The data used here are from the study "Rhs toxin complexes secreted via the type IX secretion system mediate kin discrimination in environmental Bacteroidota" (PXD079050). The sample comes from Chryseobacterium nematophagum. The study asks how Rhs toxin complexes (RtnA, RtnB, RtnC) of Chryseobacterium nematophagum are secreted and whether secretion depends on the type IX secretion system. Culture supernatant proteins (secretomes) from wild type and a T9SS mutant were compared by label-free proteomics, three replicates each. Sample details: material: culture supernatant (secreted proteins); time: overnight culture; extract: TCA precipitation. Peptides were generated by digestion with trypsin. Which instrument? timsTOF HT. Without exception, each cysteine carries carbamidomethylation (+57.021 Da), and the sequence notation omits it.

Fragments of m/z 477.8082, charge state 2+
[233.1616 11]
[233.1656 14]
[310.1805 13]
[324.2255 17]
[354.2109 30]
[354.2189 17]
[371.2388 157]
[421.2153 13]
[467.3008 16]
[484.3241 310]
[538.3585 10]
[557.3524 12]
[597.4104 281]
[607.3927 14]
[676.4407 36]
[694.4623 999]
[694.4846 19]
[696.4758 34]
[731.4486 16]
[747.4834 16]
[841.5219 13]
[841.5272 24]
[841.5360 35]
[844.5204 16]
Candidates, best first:
#1 IFPILPVR, secure, 99%
PTMs: none
Chemical formula: C48H79N11O9
Error: -4.6 ppm
Bonds covered: 5 of 7
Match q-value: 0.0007
Protein match: Lon protease (lon, A0A3M7LEK1)
Protein positions: 40-47
Protein's organism: Chryseobacterium nematophagum
Residues the ladder does not order: P6-R8
Peak assignments: 371.24 y3 | 484.32 y4 | 597.41 y5 | 694.46 y6 | 841.53 y7 | 354.21 y3-NH3 | 467.30 y4-NH3 | 233.17 a2 | 324.23 int PIL